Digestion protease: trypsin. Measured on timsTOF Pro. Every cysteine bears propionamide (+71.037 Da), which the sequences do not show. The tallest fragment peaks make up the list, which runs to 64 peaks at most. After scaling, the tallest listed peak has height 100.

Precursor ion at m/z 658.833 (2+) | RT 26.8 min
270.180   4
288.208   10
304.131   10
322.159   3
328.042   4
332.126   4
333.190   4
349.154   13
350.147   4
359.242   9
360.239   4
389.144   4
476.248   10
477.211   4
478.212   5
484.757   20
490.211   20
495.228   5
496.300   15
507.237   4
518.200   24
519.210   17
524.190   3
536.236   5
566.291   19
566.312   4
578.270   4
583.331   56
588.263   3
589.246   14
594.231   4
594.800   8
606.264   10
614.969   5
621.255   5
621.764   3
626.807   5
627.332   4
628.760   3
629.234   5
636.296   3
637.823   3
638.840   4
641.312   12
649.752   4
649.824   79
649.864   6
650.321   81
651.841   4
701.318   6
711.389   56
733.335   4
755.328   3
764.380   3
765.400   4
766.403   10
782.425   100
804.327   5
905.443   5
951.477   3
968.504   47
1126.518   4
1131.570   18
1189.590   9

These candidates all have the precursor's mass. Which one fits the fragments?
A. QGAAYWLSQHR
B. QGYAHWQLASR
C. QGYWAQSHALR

C
Number of matched b and y ions: 3 for A, 7 for B and 13 for C.

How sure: 99%
Peaks accounted for:
288.208  y2
332.126  b3-NH3
349.154  b3
359.242  y3
476.248  y8-NH3++
478.212  GYWA internal
484.757  y8++
496.300  y4
518.200  b4-NH3
566.291  y9++
566.312  y5-NH3
578.270  a5
583.331  y5
588.263  b5-H2O
589.246  b5-NH3
594.800  y10++
606.264  b5
649.824  prec-H2O++
650.321  prec-NH3++
711.389  y6
765.400  y7-NH3
782.425  y7
804.327  b7-NH3
951.477  y8-NH3
968.504  y8
1131.570  y9